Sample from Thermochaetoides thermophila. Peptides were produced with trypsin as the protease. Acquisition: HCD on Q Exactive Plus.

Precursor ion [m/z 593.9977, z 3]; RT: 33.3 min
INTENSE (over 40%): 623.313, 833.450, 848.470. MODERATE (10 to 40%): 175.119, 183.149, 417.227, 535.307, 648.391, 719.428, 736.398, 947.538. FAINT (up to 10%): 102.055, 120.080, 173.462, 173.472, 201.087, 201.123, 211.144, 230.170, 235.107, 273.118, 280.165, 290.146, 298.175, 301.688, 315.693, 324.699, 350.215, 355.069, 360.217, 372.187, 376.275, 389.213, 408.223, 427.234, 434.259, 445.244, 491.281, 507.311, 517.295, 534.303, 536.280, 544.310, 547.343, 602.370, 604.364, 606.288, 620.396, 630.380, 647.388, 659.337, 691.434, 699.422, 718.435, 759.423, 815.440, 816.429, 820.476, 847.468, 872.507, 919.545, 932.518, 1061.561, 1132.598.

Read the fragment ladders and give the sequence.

The precursor at m/z 593.9977 with charge 3+ has a neutral mass of 1778.971 Da.

y ladder as read from the C-terminus, with water plus a proton (19.018) as the base:
y1 175.119: +156.101 = R
y2 290.146: +115.027 = D
y3 389.213: +99.067 = V
y4 536.280: +147.067 = F
y5 623.313: +87.033 = S
y6 736.398: +113.085 = L/I
y7 833.450: +97.052 = P
y8 932.518: +99.068 = V
y9 1061.561: +129.043 = E
y10 1132.598: +71.037 = A
Whole peptide (MH+) minus the last y ion: 647.38 = a gap, left open

b ladder, starting at 1.007 for a proton, read from the N-terminus:
b2 434.259: +433.252 = perhaps F + G, after taking off the terminal +229.16 (order unknown)
b3 535.307: +101.048 = T
b4 648.391: +113.084 = L/I
b5 719.428: +71.037 = A
b6 848.470: +129.042 = E
b7 947.538: +99.068 = V

Partial sequence: <gap 433.252>TLAEVPLSFVDR. L stands for leucine or isoleucine, which have the same mass.

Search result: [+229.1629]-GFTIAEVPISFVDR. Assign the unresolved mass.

[+229.1629]-GF weighs 433.253, for the gap of 433.252.
Total: 1778.977 Da calculated, 1778.971 Da from the precursor.

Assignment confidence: 0.99
Peak labels:
102.055 imm(E)
120.080 imm(F)
175.119 y1+
183.149 int PI-CO
201.087 int AE
201.123 int IS
211.144 int PI
230.170 whole tag
235.107 int SF
273.118 y2-NH3+
280.165 int PIS-H2O
290.146 y2+
298.175 int PIS
372.187 y3-NH3+
389.213 y3+
408.223 y7-H2O++
417.227 y7++
434.259 b2+
445.244 int PISF
507.311 a3+
517.295 b3-H2O+
535.307 b3+
536.280 y4+
544.310 int PISFV
606.288 y5-NH3+
620.396 a4+
623.313 y5+
630.380 b4-H2O+
648.391 b4+
659.337 int PISFVD
691.434 a5+
719.428 b5+
736.398 y6+
815.440 y7-H2O+
816.429 y7-NH3+
820.476 a6+
833.450 y7+
848.470 b6+
919.545 a7+
932.518 y8+
947.538 b7+
1061.561 y9+
1132.598 y10+
Looks chimeric with: [+229.1629]-FGLPDLPLPPEK[+229.1629] (3+, m/z 594.36): y1+ 376.275, b3+ 547.343, y3+ 602.370, y4+ 699.422, b5+ 759.423, b6+ 872.507